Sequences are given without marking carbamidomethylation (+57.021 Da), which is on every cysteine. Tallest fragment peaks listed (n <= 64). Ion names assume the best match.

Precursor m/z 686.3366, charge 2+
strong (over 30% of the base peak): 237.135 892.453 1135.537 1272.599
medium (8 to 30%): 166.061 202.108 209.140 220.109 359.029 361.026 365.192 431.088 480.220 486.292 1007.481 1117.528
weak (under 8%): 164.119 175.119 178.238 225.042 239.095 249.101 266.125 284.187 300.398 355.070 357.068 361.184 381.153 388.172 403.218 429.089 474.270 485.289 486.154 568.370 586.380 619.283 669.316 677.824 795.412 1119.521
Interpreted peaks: 175.119 = y(1) | 209.140 = a(2) | 237.135 = b(2) | 266.125 = internal-HQ | 361.184 = y(3) | 365.192 = b(3) | 381.153 = internal-HQD | 474.270 = y(4) | 480.220 = b(4) | 677.824 = precursor-NH3++ | 892.453 = y(8) | 1007.481 = y(9) | 1117.528 = y(10)-H2O | 1135.537 = y(10) | 1272.599 = y(11)
First choice: VHQDPSAYLGER
ID confidence: 0.99
Mods: none
Molecular formula: C59H90N18O20
Bonds covered: 7 of 11
From protein: CCR4-NOT transcription complex subunit 1 (LOC113504324, A0A7E5WNX7)
Measured neutral mass: 1370.659 Da

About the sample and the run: Species in the dataset: Spodoptera frugiperda and Trichoplusia ni. Sample details: strain: High Five; material: cells; extract: tryptic peptides, high pH reversed-phase prefractionated; method: MaxQuant Andromeda peak list, HCD FTMS. For digestion, trypsin was used. Fragment peaks have been charge-reduced to 1+ wherever their charge could be determined.